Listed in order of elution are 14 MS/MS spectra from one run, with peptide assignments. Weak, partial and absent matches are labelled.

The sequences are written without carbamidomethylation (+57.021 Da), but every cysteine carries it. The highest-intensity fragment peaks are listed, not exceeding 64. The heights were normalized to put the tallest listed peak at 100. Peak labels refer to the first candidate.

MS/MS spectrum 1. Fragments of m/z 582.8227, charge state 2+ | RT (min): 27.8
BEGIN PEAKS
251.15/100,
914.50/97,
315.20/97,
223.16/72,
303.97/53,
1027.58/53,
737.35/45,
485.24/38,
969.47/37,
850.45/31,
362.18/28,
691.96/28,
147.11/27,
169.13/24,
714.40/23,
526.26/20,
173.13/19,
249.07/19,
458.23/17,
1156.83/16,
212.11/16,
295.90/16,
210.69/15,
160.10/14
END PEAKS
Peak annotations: 147.11 [y1], 315.20 [y3], 914.50 [y9], 1027.58 [y10], 251.15 [b2], 737.35 [b7], 850.45 [b8], 362.18 [b3-H2O], 223.16 [a2]
Ranking:
#1 HLEATGQLPAK [99%]
Elemental formula: C51H85N15O16; Protein's organism: Danio rerio; Precursor neutral mass: 1163.631 Da

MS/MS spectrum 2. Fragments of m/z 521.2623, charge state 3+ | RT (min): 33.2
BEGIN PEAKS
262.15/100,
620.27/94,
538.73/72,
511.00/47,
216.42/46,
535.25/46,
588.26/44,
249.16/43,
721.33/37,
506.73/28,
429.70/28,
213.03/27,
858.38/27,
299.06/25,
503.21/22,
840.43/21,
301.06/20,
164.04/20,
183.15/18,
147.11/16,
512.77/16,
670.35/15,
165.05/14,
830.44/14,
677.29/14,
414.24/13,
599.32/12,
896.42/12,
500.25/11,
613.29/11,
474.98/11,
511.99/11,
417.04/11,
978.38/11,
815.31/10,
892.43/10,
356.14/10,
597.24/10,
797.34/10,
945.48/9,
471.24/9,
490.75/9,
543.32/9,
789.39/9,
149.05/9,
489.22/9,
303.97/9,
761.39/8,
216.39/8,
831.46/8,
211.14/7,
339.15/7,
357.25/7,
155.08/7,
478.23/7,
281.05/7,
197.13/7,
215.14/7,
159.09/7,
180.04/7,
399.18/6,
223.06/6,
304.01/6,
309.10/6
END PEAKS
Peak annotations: 147.11 [y1], 357.25 [y3], 761.39 [y6], 892.43 [y7], 500.25 [b5], 599.32 [b6], 670.35 [b7]
Ranking:
#1 KQDGAVAMEM[+15.9949]QPLK [65%]
#2 KQDGAVAM[+15.9949]EMQPLK [25%]
Protein's organism: Danio rerio; Precursor neutral mass: 1560.765 Da

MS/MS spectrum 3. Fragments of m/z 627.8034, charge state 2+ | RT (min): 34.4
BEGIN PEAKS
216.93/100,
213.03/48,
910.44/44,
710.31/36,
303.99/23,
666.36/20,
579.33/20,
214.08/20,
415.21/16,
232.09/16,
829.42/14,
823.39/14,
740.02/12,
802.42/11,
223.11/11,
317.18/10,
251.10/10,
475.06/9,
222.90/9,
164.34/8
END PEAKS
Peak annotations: 710.31 [y7], 823.39 [y8], 910.44 [y9], 232.09 [b3], 214.08 [b3-H2O]
Ranking:
#1 SSGLSICTGTGSK [90%]
Elemental formula: C49H87N15O21S; Protein's organism: Danio rerio; Precursor neutral mass: 1253.592 Da

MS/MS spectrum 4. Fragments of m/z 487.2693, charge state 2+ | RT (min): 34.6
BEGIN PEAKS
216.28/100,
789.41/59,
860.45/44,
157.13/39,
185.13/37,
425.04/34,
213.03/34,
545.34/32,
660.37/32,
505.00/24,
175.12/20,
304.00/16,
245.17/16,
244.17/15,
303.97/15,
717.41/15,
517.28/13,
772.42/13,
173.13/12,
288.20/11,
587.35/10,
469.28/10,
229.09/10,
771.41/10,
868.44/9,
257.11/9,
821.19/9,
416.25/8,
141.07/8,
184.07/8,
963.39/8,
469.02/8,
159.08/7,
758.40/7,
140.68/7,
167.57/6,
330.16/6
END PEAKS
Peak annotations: 175.12 [y1], 288.20 [y2], 545.34 [y5], 660.37 [y6], 789.41 [y7], 860.45 [y8], 185.13 [b2], 771.41 [y7-H2O], 157.13 [a2]
Ranking:
#1 LAEDGTVLR [99%]
Elemental formula: C41H72N12O15; Protein's organism: Danio rerio; Precursor neutral mass: 972.524 Da

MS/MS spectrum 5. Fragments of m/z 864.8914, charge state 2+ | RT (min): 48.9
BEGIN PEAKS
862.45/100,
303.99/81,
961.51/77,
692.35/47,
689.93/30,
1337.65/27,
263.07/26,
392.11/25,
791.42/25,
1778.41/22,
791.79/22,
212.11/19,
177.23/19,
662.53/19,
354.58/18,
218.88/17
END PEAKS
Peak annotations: 692.35 [y7], 791.42 [y8], 862.45 [y9], 961.51 [y10], 1337.65 [y13], 263.07 [b2], 392.11 [b3]
Ranking:
#1 M[+15.9949]DENDFVAVTSTNAAK [90%]
Elemental formula: C71H113N19O29S; Protein's organism: Danio rerio; Precursor neutral mass: 1727.768 Da

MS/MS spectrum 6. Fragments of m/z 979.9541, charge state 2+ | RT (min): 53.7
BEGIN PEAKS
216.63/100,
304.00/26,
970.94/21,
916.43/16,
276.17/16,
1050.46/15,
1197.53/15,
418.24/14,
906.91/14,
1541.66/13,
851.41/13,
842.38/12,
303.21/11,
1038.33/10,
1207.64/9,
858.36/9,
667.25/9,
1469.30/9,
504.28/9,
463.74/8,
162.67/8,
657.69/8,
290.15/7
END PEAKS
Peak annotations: 303.21 [y2], 418.24 [y3], 1050.46 [y9], 1197.53 [y10], 842.38 [y14++], 276.17 [b2], 504.28 [b4], 1541.66 [b13], 970.94 [p-H2O++]
Ranking:
#1 FKLDEEFDETTADDRK [90%]
Elemental formula: C84H127N21O33; Protein's organism: Danio rerio; Precursor neutral mass: 1957.894 Da

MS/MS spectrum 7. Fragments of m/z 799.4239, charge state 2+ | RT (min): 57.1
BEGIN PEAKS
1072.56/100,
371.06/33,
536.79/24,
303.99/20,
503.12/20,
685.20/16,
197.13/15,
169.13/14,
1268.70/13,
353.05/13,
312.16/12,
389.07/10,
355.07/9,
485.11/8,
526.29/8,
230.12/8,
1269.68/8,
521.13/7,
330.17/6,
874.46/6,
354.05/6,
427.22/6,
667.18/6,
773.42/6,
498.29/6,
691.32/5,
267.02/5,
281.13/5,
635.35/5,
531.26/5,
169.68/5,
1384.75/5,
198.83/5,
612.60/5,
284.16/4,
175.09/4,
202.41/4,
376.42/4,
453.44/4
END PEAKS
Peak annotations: 773.42 [y7], 874.46 [y8], 1072.56 [y10], 536.79 [y10++], 1268.70 [y12], 330.17 [b3], 427.22 [b4], 526.29 [b5], 197.13 [b2-H2O], 312.16 [b3-H2O], 498.29 [a5]
Ranking:
#1 LTDPVPTTETSIAPR [90%]
Elemental formula: C69H116N18O25; Protein's organism: Danio rerio; Precursor neutral mass: 1596.833 Da

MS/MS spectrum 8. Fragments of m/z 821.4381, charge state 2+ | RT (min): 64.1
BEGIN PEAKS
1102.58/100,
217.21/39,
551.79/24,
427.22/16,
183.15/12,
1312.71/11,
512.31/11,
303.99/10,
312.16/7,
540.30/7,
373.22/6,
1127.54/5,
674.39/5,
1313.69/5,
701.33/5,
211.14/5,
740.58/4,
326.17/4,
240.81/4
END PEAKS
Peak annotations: 373.22 [y3], 674.39 [y6], 1102.58 [y10], 551.79 [y10++], 1312.71 [y12], 427.22 [b4], 540.30 [b5], 312.16 [b3-H2O], 512.31 [a5], 183.15 [int. PI-CO], 211.14 [int. PI], 326.17 [int. DPI]
Ranking:
#1 LTDPIPTTETSITPR [90%]
Elemental formula: C71H120N18O26; Protein's organism: Danio rerio; Precursor neutral mass: 1640.862 Da

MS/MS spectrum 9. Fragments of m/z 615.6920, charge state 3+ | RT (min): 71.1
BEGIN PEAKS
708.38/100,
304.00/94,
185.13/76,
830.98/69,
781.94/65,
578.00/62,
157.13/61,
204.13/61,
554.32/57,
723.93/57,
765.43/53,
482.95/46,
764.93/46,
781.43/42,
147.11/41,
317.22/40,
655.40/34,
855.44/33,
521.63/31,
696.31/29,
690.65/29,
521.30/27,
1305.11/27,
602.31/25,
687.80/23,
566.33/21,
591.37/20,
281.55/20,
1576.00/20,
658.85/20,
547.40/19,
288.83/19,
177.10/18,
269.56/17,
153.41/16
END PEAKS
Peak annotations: 147.11 [y1], 204.13 [y2], 317.22 [y3], 655.40 [y12++], 723.93 [y13++], 781.43 [y14++], 830.98 [y15++], 554.32 [y15+++], 578.00 [y16+++], 185.13 [b2], 602.31 [b11++], 658.85 [b12++], 708.38 [b13++], 764.93 [b14++], 157.13 [a2], 765.43 [b14++ M+1]
Ranking:
#1 LAVDHEAVRPDLVILGK [99%]
Elemental formula: C83H141N23O24; Protein's organism: Danio rerio; Precursor neutral mass: 1844.054 Da

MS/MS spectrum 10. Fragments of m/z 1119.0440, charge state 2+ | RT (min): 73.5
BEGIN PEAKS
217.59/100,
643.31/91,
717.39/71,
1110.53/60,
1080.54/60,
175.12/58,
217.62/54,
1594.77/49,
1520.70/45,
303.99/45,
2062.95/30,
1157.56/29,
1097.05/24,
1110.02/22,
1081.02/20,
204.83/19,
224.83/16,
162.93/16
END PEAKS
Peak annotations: 175.12 [y1], 717.39 [y6], 1080.54 [y9], 1594.77 [y15], 643.31 [b7], 1157.56 [b13], 1520.70 [b16], 2062.95 [b21], 1110.02 [p-H2O++], 1110.53 [p-NH3++]
Ranking:
#1 RGTGGVDTAAVGDTFDISNLDR [60%]
Precursor neutral mass: 2236.073 Da

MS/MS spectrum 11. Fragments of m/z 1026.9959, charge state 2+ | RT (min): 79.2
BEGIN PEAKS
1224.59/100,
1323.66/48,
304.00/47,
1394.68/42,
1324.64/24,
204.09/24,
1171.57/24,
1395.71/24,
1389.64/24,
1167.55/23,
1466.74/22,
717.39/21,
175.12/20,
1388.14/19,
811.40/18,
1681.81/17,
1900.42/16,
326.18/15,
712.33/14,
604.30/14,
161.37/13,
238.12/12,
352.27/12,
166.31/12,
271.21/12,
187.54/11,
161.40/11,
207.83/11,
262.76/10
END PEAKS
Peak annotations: 175.12 [y1], 604.30 [y5], 717.39 [y6], 1167.55 [y10], 1224.59 [y11], 1323.66 [y12], 1394.68 [y13], 1681.81 [y16], 712.33 [b9-H2O], 811.40 [b10-H2O]
Ranking:
#1 GTGGVDTAAVGSTFDISNLDR [90%]
Elemental formula: C85H137N25O34; Protein's organism: Danio rerio; Precursor neutral mass: 2051.977 Da

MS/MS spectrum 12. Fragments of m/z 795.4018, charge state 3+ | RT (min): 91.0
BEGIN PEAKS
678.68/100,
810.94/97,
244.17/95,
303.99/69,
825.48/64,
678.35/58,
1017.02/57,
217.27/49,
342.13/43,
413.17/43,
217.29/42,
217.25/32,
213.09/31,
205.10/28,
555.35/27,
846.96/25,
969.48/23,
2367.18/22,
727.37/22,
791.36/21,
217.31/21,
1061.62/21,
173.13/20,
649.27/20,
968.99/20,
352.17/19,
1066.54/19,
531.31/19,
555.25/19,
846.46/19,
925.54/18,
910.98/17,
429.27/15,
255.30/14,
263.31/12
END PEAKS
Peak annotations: 244.17 [y2], 555.35 [y5], 825.48 [y9], 1061.62 [y11], 531.31 [y11++], 810.94 [y16++], 846.46 [y17++], 910.98 [y18++], 1017.02 [y20++], 678.35 [y20+++], 727.37 [y21+++], 205.10 [b2], 352.17 [b3], 342.13 [int. PDE], 413.17 [int. PDEA], 678.68 [y20+++ M+1]
Ranking:
#1 FGFPDEAPYDAIHVGAAAPTLPK [90%]
Elemental formula: C112H162N26O32; Protein's organism: Danio rerio; Precursor neutral mass: 2383.184 Da

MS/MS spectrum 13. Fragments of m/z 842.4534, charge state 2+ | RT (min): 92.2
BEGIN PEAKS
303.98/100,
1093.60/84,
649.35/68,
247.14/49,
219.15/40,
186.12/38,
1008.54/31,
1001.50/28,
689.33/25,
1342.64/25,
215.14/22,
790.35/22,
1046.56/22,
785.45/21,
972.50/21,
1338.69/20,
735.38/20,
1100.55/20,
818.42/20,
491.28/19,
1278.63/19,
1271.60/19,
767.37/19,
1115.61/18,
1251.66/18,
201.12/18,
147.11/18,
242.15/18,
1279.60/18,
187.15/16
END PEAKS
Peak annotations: 147.11 [y1], 649.35 [y5], 1093.60 [y9], 1251.66 [y11], 1338.69 [y12], 247.14 [b2], 219.15 [a2]
Ranking:
#1 FVVSGTPTFVPYELK [90%]
Elemental formula: C82H122N16O22; Protein's organism: Danio rerio; Precursor neutral mass: 1682.892 Da

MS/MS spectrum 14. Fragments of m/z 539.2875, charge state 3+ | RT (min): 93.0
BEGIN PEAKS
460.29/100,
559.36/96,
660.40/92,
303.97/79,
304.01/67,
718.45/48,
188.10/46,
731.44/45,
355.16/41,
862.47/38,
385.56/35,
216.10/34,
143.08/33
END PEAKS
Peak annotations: 460.29 [y4], 559.36 [y5], 660.40 [y6], 731.44 [y7], 862.47 [y8], 216.10 [b2], 188.10 [a2], 355.16 [int. PQE]
Ranking:
#1 NTPQEIAMATVTALR [90%]
Elemental formula: C68H118N20O23S; Protein's organism: Danio rerio; Precursor neutral mass: 1614.841 Da

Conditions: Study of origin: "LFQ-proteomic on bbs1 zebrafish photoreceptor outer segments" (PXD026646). The biological source of the sample is Danio rerio. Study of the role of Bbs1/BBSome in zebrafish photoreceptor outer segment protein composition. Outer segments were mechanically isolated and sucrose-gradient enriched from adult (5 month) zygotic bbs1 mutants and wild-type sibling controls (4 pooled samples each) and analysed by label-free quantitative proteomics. For digestion, trypsin was used. Spectra from Q Exactive HF, fragmentation method HCD.